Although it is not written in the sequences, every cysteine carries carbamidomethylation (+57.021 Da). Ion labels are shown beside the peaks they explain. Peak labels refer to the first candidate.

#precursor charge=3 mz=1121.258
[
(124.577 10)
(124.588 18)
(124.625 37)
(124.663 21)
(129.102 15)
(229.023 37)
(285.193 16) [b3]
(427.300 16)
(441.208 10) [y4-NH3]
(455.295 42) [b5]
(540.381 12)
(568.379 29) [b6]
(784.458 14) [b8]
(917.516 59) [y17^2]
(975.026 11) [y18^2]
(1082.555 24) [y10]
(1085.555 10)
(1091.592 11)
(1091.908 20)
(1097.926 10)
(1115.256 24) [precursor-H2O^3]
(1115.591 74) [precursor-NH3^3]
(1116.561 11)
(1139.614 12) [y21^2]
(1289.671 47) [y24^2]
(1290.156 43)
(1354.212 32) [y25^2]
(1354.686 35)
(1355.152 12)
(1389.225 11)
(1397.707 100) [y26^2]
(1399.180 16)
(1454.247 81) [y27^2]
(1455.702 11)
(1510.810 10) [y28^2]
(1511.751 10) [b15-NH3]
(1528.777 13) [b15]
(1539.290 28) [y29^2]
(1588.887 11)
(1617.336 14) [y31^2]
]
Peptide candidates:
1) KGVGIISEGNETVEDIAARLNIPVSQVNPRDA: high
Chemical formula: C143H241N43O50
Calculated mass: 3360.7637 Da
Matched intensity: 64%
Bond coverage: 11 of 31
Measured neutral mass: 3360.752 Da
Order not shown by the fragments: G2-V3, G9-E11, T12-E14, I16-I22, P23-A32

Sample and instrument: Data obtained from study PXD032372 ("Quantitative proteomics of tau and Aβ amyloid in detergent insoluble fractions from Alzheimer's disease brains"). This one is from Homo sapiens. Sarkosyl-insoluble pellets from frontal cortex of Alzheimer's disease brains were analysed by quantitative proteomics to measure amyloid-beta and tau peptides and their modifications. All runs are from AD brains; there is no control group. Proteins were proteolysed with Lys-N. Instrument: Orbitrap Eclipse (fragmentation by HCD).